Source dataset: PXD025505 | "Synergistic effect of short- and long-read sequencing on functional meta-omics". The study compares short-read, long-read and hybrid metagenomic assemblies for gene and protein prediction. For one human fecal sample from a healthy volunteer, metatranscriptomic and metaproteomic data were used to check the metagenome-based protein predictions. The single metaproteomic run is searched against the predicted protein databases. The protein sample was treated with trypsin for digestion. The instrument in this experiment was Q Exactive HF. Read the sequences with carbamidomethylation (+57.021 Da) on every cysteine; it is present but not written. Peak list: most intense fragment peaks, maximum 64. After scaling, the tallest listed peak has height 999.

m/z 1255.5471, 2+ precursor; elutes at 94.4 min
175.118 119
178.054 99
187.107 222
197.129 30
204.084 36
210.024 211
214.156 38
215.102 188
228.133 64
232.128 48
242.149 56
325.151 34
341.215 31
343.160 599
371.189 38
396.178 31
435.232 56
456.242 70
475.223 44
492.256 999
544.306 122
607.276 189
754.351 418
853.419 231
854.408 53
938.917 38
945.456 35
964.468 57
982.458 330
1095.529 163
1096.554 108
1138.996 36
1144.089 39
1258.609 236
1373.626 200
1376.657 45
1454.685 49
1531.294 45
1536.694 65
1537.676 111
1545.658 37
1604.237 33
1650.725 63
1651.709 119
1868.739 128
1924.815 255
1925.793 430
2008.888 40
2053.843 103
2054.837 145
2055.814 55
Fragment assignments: y1 (175.12) | a2 (187.11) | internal-QL-28 (214.16) | b2 (215.10) | internal-VQ (228.13) | internal-QL (242.15) | b3-18 (325.15) | internal-VQL (341.22) | b3 (343.16) | internal-QLE (371.19) | y3 (435.23) | b4 (456.24) | y4-17 (475.22) | y4 (492.26) | y5 (607.28) | y6 (754.35) | y7 (853.42) | y8 (982.46) | y9 (1095.53) | y10 (1258.61) | y11 (1373.63) | y12 (1536.69) | y13 (1651.71) | y16 (1925.79) | y17 (2054.84)
First choice: DVQLEGGCN[Deamidated]YDYIEVFDGPYR
ID confidence: good
Other candidates: DVQLEGGCNYDYIEVFDGPYR at M+1, speculative
The 1 Da shift has two readings: isotope or deamidation.
Modifications: deamidation on N9 | Elemental formula: C111H156N26O39S | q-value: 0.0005 | Precursor neutral mass: 2509.080 Da | Stretches of unproven order: D1-V2, G6-C8, P19-Y20